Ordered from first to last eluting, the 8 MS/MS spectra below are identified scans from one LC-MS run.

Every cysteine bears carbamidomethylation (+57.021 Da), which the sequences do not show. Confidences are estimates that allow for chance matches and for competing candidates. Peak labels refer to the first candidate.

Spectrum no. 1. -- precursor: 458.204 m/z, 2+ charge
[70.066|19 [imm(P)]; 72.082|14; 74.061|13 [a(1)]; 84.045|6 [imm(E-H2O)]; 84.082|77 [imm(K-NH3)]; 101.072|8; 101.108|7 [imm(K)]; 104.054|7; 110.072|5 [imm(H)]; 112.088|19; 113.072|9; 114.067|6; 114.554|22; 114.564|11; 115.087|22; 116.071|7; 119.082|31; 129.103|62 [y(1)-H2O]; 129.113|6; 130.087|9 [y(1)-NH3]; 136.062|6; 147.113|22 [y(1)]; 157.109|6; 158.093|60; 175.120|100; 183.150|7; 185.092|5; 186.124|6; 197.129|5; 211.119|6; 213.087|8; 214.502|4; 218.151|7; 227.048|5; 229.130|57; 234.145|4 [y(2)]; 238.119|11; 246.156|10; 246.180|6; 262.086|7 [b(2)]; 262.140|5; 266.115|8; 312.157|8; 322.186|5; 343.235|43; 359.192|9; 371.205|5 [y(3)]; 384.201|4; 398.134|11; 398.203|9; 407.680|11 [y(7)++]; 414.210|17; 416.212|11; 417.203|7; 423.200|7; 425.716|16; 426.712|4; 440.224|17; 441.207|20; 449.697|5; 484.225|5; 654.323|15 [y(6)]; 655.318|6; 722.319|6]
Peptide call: TCGPEHSK
Match confidence: 90%

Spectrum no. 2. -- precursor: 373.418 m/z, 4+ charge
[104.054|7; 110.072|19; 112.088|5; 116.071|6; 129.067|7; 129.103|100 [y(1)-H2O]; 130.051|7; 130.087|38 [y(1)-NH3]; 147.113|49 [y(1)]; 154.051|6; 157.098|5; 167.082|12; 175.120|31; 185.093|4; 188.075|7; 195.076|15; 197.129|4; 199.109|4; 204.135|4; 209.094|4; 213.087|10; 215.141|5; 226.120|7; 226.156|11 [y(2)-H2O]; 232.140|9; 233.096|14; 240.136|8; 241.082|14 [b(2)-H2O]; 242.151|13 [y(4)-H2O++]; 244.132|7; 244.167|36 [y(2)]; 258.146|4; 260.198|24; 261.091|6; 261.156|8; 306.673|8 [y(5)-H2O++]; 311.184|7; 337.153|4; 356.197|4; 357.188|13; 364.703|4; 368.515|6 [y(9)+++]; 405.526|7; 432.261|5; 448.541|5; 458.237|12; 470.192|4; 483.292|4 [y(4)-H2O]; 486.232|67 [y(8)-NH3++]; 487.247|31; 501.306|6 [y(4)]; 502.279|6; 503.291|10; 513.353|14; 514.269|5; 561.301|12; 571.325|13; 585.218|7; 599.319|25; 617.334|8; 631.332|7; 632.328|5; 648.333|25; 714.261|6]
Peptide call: EEEDKDDEEKPK
Match confidence: 90%

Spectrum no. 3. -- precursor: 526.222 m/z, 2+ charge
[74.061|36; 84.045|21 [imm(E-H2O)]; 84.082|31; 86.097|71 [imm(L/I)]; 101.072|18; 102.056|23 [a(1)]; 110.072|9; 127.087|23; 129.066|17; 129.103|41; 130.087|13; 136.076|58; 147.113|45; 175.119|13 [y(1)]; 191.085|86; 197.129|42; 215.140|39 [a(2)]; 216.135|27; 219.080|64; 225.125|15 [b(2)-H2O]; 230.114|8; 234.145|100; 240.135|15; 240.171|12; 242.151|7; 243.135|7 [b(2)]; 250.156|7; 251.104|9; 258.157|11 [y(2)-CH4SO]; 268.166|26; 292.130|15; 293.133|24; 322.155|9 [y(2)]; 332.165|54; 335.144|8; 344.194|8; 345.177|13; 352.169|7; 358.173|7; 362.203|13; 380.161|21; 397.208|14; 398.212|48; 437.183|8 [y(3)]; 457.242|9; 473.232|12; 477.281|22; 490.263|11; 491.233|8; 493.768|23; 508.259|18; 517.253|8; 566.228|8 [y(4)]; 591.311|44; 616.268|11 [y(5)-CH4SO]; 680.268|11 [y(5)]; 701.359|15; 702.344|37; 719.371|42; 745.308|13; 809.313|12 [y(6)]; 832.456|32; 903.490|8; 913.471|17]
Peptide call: EIENEDM[+15.9949]R
Match confidence: 90%

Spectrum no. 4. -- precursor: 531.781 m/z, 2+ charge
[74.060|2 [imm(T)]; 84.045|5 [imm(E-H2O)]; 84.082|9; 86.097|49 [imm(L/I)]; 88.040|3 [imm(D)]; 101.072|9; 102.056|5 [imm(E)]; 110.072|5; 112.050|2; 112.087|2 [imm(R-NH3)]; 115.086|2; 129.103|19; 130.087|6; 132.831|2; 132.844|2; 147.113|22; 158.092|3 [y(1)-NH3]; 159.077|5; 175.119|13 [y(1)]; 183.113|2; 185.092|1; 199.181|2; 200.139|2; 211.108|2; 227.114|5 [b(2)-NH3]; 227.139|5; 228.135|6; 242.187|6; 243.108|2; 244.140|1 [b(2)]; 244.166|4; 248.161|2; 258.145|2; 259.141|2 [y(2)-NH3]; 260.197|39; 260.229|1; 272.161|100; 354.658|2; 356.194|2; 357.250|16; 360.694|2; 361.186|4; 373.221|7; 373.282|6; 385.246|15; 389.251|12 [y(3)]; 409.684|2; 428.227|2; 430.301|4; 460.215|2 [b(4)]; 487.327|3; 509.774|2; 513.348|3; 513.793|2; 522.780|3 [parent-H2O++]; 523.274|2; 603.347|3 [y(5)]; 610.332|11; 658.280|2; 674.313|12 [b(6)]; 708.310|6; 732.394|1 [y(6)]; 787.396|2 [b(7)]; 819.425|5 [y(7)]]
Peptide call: SRSEVDLTR
Match confidence: 99%

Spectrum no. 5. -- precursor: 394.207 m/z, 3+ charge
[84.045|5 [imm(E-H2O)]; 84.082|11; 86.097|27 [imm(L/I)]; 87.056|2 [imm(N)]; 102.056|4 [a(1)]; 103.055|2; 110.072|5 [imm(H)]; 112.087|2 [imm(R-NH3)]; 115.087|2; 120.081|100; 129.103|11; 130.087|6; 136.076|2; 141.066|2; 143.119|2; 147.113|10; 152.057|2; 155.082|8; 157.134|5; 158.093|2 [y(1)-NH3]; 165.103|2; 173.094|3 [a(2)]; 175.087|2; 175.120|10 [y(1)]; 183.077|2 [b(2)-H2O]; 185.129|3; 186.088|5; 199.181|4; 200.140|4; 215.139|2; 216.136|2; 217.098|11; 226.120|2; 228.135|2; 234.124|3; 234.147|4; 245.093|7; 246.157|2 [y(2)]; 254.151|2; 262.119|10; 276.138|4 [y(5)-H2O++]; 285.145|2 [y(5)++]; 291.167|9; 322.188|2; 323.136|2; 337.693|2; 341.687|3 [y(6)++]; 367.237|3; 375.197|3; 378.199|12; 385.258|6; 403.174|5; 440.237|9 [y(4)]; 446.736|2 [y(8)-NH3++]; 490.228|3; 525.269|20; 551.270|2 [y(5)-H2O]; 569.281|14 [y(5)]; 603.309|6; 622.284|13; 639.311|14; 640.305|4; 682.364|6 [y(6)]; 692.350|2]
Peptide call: EAANLLEGHAR
Match confidence: 99%
Apparently also in the isolation window: FNFSGSK, charge 2, m/z 393.69; its peaks: y(1) (147.113), y(2) (234.147), b(2) (262.119), y(3) (291.167), y(4) (378.199), y(5) (525.269), y(6) (639.311)

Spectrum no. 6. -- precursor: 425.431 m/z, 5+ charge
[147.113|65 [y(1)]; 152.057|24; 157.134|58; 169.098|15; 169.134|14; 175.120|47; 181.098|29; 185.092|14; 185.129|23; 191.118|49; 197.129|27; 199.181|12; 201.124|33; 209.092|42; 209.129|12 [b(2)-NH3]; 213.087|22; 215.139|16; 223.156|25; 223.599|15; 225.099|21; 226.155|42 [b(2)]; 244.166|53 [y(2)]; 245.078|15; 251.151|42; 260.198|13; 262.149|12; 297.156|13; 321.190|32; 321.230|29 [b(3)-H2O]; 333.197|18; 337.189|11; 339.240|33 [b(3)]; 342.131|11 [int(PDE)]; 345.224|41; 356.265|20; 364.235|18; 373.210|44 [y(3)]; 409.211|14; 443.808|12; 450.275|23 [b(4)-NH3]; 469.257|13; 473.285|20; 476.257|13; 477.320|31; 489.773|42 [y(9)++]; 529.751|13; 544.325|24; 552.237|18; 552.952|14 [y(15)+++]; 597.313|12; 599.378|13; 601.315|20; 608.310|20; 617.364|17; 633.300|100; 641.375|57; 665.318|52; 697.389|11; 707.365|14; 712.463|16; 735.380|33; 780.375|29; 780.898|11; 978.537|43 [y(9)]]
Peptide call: KPLQPDELSHPARPPSEPK
Match confidence: 90%
Apparently also in the isolation window: HLILPEK, charge 2, m/z 425.26; its peaks: b(2) (251.151), b(3) (364.235), b(4) (477.320), y(5) (599.378), y(6) (712.463)

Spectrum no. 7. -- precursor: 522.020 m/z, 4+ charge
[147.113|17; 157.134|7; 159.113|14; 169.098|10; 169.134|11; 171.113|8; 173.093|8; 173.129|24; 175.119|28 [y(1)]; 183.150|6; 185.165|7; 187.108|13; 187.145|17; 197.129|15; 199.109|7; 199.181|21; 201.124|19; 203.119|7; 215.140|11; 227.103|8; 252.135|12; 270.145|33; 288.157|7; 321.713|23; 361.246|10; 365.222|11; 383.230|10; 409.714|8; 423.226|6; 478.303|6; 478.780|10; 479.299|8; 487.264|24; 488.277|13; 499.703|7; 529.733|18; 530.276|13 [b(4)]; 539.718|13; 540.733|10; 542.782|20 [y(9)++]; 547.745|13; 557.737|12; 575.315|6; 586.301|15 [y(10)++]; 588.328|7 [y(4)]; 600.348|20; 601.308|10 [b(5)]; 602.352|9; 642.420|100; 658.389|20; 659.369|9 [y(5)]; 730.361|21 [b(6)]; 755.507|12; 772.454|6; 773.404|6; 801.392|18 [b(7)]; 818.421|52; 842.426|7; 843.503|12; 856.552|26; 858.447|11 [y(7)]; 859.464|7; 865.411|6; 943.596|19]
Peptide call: RFPEAEALSPEQAAHYLR
Match confidence: 99%
Apparently also in the isolation window: VSTLPAITLK, charge 2, m/z 521.83; its peaks: y(1) (147.113), b(2) (187.108), b(3) (288.157), y(3) (361.246), y(6) (642.420), y(7) (755.507), y(8) (856.552)

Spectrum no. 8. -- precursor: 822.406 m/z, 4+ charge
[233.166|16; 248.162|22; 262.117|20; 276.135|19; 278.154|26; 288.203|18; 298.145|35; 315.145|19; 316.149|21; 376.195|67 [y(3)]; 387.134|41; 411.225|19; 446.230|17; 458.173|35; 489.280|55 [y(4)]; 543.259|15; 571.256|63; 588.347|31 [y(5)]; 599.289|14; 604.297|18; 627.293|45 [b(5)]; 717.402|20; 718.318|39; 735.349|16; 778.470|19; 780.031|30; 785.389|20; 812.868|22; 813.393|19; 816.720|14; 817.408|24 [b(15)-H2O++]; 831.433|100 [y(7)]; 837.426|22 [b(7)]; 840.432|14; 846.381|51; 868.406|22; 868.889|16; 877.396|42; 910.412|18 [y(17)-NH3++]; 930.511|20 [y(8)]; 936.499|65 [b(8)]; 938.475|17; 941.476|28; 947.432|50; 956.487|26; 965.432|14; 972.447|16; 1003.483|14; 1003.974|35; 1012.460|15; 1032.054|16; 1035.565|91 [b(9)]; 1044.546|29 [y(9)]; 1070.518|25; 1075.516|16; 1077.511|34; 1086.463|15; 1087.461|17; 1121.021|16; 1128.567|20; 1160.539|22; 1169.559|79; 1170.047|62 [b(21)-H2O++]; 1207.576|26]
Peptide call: LNDHFPLVVWQTGSGTQTNM[+15.9949]NVNEVISNR
Match confidence: 90%

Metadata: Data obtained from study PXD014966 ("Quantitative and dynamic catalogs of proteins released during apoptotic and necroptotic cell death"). Sample: Homo sapiens. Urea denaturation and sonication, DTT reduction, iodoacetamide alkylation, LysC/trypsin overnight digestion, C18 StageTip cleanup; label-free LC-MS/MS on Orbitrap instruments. Recorded for this sample: treatment: vehicle (DMSO); time: 7 h; method: label-free. The protease here was trypsin. Precursors were fragmented using HCD.